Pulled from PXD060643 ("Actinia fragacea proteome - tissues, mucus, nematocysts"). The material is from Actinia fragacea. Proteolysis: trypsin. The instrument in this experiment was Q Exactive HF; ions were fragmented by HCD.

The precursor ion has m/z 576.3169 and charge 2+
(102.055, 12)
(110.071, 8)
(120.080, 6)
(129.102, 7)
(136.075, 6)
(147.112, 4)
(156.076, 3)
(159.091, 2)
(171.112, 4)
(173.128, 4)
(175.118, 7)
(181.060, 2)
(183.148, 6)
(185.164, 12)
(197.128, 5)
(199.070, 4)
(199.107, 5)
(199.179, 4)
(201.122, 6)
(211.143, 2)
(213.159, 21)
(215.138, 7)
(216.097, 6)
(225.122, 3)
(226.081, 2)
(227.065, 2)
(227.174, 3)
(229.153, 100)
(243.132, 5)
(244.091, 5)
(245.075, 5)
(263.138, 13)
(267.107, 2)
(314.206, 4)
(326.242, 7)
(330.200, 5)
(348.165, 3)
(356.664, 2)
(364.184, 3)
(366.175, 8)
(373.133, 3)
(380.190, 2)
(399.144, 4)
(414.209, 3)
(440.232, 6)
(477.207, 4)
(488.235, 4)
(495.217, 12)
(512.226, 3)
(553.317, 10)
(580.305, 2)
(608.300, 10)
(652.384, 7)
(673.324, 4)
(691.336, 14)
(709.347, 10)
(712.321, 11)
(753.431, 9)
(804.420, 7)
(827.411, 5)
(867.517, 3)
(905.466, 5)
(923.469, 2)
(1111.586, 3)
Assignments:
mz,ion
229.153,y2
330.200,y3
366.175,b3
495.217,b4
608.300,b5
709.347,b6
923.469,b8
211.143,y2-H2O
348.165,b3-H2O
477.207,b4-H2O
691.336,b6-H2O
804.420,b7-H2O
905.466,b8-H2O
102.055,a1
201.122,a2
580.305,a5
171.112,internal TP-CO
197.128,internal LT-H2O
199.107,internal TP
215.138,internal LT
225.122,internal EL-H2O
243.132,internal EL
267.107,internal HE
380.190,internal HEL
110.071,Imm-H
Interpretation: EVHELTITPI
Confidence: confident, 99%
Elemental formula: C52H86N12O17
Calculated mass: 1150.6234 Da
Explained intensity: 53%
Backbone bonds with an ion: 6 of 9
From protein: Actin-related protein 2/3 complex subunit (LOC116291185, A0A6P8HNC4)
Protein positions: 5-14
Order not fixed by the main ion series: E1-H3, P9-I10